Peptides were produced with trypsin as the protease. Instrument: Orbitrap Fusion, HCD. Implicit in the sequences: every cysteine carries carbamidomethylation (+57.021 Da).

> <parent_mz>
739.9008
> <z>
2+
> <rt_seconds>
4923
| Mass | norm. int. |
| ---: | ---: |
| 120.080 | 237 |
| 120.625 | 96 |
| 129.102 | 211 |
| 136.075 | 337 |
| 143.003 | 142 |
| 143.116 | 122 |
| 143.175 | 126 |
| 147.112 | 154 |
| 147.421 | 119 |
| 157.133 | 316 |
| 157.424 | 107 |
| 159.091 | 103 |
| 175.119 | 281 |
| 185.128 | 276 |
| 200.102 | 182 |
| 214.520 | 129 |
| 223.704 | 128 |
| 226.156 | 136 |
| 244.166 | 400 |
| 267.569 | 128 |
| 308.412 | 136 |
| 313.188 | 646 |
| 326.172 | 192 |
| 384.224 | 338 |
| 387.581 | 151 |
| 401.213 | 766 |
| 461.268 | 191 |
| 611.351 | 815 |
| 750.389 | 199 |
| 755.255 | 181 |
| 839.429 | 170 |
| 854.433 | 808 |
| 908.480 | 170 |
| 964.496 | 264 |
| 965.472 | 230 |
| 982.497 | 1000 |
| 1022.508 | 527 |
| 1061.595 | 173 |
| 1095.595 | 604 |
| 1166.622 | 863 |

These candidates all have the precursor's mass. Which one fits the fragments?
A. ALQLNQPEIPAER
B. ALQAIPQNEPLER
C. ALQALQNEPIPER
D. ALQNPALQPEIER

Candidate C: ALQALQNEPIPER. Matching b and y ions: 4 for A, 7 for B, 10 for C and 4 for D.

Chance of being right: 99%
Marked peaks: 157.133 (a2); 175.119 (y1); 185.128 (b2); 200.102 (internal QA); 313.188 (b3); 384.224 (b4); 401.213 (y3); 611.351 (y5); 854.433 (y7); 964.496 (y8-H2O); 965.472 (y8-NH3); 982.497 (y8); 1095.595 (y9); 1166.622 (y10)